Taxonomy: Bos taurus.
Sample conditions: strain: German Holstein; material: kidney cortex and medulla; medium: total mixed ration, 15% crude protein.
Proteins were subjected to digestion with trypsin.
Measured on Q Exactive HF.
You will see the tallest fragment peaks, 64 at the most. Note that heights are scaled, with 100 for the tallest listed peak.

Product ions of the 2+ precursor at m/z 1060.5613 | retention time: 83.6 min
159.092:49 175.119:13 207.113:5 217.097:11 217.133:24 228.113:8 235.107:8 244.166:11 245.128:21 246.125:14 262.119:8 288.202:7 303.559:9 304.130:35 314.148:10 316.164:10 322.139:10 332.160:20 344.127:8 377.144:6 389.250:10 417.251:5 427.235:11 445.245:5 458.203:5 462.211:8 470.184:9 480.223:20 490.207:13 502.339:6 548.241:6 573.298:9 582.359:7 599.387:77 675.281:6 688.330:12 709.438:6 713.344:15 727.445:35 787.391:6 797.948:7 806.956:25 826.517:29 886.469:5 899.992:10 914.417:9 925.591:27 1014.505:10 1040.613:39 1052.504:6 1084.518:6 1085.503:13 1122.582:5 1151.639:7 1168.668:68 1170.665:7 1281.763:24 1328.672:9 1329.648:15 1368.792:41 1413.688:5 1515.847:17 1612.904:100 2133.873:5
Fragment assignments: 175.119 y1 +R, 288.202 y2 +L, 389.250 y3 +T, 502.339 y4 +L, 599.387 y5 +P, 727.445 y6 +Q, 826.517 y7 +V, 925.591 y8 +V, 1040.613 y9 +D, 1168.668 y10 +Q, 1281.763 y11 +I, 1368.792 y12 +S, 1515.847 y13 +F, 1612.904 y14 +P, 806.956 y14++, 899.992 y15++ +W, 235.107 b2 +FS, 322.139 b3 +S, 582.359 y5-NH3, 709.438 y6-H2O, 1151.639 y10-NH3, 797.948 y14-H2O++, 217.097 b2-H2O, 304.130 b3-H2O, 490.207 b4-H2O, 207.113 a2, 217.133 internal PF-CO, 245.128 internal PF, 314.148 internal PFS-H2O, 332.160 internal PFS, 445.245 internal PFSI, 458.203 internal SSWP, 688.330 internal PFSIQD, 159.092 imm(W)
Peptide call: FSSWPFSIQDVVQPLTLR
Match confidence: very strong, 99%
Competing matches: none close
Theoretical neutral mass: 2119.1102 Da; Intensity explained: 75%; Observed mass: 2119.108 Da; Residues the ladder does not order: F1-S2